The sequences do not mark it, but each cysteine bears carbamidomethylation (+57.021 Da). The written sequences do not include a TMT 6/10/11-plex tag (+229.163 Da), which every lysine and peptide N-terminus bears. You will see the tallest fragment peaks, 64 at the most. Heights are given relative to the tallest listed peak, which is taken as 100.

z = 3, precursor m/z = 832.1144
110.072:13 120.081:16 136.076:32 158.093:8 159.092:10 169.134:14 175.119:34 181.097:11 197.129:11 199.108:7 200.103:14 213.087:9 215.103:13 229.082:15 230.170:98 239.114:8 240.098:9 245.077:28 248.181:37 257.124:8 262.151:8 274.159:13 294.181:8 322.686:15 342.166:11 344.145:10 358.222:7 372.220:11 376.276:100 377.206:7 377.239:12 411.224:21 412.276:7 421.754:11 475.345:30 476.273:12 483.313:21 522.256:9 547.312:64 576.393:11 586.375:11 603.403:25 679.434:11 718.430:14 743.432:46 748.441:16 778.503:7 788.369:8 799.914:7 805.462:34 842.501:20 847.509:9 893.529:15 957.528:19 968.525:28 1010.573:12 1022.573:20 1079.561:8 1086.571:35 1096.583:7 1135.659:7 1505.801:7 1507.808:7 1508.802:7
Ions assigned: 376.276 (y1) | 475.345 (y2) | 603.403 (y3) | 718.430 (y4) | 805.462 (y5) | 968.525 (y6) | 1096.583 (y7) | 377.206 (b1) | 476.273 (b2) | 547.312 (b3) | 743.432 (b5) | 842.501 (b6) | 957.528 (b7) | 1086.571 (b8) | 586.375 (y3-NH3) | 1079.561 (y7-NH3) | 412.276 (b2-CH4SO) | 483.313 (b3-CH4SO) | 679.434 (b5-CH4SO) | 778.503 (b6-CH4SO) | 893.529 (b7-CH4SO) | 1022.573 (b8-CH4SO) | 1135.659 (b9-CH4SO) | 1508.802 (b12-H2O) | 169.134 (internal-PV-CO) | 197.129 (internal-PV) | 200.103 (internal-AQ) | 215.103 (internal-VD) | 245.077 (internal-DE) | 257.124 (internal-QQ) | 344.145 (internal-VDE) | 411.224 (internal-PVVD) | 136.076 (imm. Y) | 230.170 (tag ion)
Best hit: M[Oxidation]VAPVVDEIAQQYSDQVK, 0.99
Mods: oxidation on M1; Formula: C104[13C]8H182N24[15N]2O35S; Calculated monoisotopic mass: 2493.3191 Da; Backbone bonds with an ion: 14 of 17; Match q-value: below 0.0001; From protein: Thioredoxin 1 (trxA, P12243); Taxon: Synechococcus elongatus

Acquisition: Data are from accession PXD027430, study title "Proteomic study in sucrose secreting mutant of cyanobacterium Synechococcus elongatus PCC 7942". Material from Synechococcus elongatus PCC 7942 = FACHB-805 was analysed. The sample: strain: PCC 7942. Peptides were produced with trypsin as the protease. Instrument of acquisition: Q Exactive HF.